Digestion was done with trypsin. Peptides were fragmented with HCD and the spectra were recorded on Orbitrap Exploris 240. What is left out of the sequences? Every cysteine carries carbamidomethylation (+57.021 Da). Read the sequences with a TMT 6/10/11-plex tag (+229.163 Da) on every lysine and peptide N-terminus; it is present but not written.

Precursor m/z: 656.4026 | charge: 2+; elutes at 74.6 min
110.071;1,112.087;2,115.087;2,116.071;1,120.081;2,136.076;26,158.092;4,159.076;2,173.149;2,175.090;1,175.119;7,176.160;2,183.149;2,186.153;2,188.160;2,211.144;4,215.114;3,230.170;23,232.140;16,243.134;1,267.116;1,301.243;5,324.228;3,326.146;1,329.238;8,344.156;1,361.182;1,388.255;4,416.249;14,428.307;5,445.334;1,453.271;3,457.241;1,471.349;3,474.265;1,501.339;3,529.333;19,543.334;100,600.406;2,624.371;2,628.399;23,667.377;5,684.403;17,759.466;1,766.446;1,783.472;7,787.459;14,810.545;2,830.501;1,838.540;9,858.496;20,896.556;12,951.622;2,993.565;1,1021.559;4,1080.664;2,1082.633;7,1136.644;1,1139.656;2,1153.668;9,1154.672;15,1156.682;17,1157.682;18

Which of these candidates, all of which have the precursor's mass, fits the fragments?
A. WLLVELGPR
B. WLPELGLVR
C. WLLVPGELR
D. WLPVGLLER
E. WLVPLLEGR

Select E (WLVPLLEGR).

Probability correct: 99%
Annotated peaks: 112.087 -> imm. R-NH3, 158.092 -> y1-NH3, 175.119 -> y1, 215.114 -> y2-NH3, 230.170 -> intact tag, 232.140 -> y2, 324.228 -> int. PLL, 344.156 -> y3-NH3, 361.182 -> y3, 388.255 -> a1, 416.249 -> b1, 453.271 -> int. PLLE, 457.241 -> y4-NH3, 474.265 -> y4, 501.339 -> a2, 529.333 -> b2, 600.406 -> a3, 628.399 -> b3, 667.377 -> y6-NH3, 684.403 -> y6, 766.446 -> y7-NH3, 783.472 -> y7, 810.545 -> a5, 838.540 -> b5, 896.556 -> y8, 951.622 -> b6, 1080.664 -> b7